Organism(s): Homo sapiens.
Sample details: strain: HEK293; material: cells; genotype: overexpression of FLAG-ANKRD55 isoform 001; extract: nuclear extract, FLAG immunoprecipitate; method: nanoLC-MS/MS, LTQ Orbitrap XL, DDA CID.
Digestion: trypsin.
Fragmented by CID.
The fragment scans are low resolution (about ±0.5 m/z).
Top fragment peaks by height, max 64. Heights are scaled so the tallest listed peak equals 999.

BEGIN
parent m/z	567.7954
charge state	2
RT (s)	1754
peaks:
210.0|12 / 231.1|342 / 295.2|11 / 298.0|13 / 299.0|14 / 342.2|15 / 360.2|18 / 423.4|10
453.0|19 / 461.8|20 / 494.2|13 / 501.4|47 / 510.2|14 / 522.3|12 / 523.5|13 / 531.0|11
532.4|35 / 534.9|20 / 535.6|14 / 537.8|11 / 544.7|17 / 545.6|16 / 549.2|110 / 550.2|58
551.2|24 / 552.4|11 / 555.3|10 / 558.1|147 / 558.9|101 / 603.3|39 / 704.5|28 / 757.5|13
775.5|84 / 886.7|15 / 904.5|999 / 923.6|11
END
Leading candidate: LPLHAATAEPD (confidence 99%)
Mods: none; Calculated monoisotopic mass: 1133.5717 Da; Error: +4.0 ppm; Share of listed intensity explained: 65%; Bonds covered: 4 of 10; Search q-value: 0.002; Source protein: Ankyrin repeat domain-containing protein 55 (ANKRD55, Q3KP44); Location: 129-139; Order not fixed by the main ion series: L1-T7
Assigned peaks: 231.1 is y2+ | 360.2 is y3+ | 501.4 is b10++ | 704.5 is b7+ | 775.5 is b8+ | 904.5 is b9+